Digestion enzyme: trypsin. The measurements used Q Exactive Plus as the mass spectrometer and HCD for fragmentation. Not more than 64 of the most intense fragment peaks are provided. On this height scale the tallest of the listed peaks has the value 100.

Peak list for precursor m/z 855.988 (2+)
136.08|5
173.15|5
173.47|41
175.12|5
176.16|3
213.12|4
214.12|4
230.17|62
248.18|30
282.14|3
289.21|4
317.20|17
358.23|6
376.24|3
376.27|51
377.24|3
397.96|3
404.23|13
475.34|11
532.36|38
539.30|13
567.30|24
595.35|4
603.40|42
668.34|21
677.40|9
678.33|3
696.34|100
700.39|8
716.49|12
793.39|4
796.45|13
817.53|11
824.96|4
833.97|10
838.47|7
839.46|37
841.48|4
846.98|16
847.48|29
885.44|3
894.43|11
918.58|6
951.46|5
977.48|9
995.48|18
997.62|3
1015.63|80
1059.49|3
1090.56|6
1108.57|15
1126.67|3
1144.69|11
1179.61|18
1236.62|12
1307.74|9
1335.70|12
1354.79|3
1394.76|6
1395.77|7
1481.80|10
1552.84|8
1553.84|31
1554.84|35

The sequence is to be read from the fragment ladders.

At charge 2+, a precursor m/z of 855.988 gives a neutral mass of 1709.961 Da.

Here is the y series, read from the C-terminus and starting from water plus a proton (19.018):
y1 376.27: +357.25 = K(+229.16)
y2 475.34: +99.07 = V
y3 532.36: +57.02 = G
y4 603.40: +71.04 = A
y5 716.49: +113.09 = L/I
y6 817.53: +101.04 = T
y7 918.58: +101.05 = T
y8 1015.63: +97.05 = P
y10 1307.74: +292.11 = possibly E + Y (order not shown)
y11 1394.76: +87.02 = S
From the last y ion to the whole peptide (MH+): 316.21 = S with the terminal +229.16

b-ion series, N-terminus onward, starting at 1.007 (a proton):
b1 317.20: +316.19 = S with the terminal +229.16
b2 404.23: +87.03 = S
b3 567.30: +163.07 = Y
b4 696.34: +129.04 = E
b5 793.39: +97.05 = P
b6 894.43: +101.04 = T
b7 995.48: +101.05 = T
b8 1108.57: +113.09 = L/I
b9 1179.61: +71.04 = A
b10 1236.62: +57.01 = G
b11 1335.70: +99.08 = V
The last b ion falls 357.26 short of MH+ minus water, which corresponds to K(+229.16)

For the matched peptide, [+229.1629]-SSYEPTTIAGVK[+229.1629], the calculated mass is 1709.961 Da. Note that the steps do not separate L from I.

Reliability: secure
Ion assignments: 376.27 y_1 | 475.34 y_2 | 532.36 y_3 | 603.40 y_4 | 716.49 y_5 | 817.53 y_6 | 918.58 y_7 | 1015.63 y_8 | 1307.74 y_10 | 1394.76 y_11 | 317.20 b_1 | 404.23 b_2 | 567.30 b_3 | 696.34 b_4 | 793.39 b_5 | 894.43 b_6 | 995.48 b_7 | 1108.57 b_8 | 1179.61 b_9 | 1236.62 b_10 | 1335.70 b_11 | 997.62 y_8-H2O | 1126.67 y_9-H2O | 678.33 b_4-H2O | 977.48 b_7-H2O | 1090.56 b_8-H2O | 289.21 a_1 | 376.24 a_2 | 539.30 a_3 | 668.34 a_4 | 846.98 precursor-H2O 2+ | 136.08 Y immonium | 230.17 tag ion | 847.48 precursor-H2O 2+ M+1 | 1395.77 y_11 M+1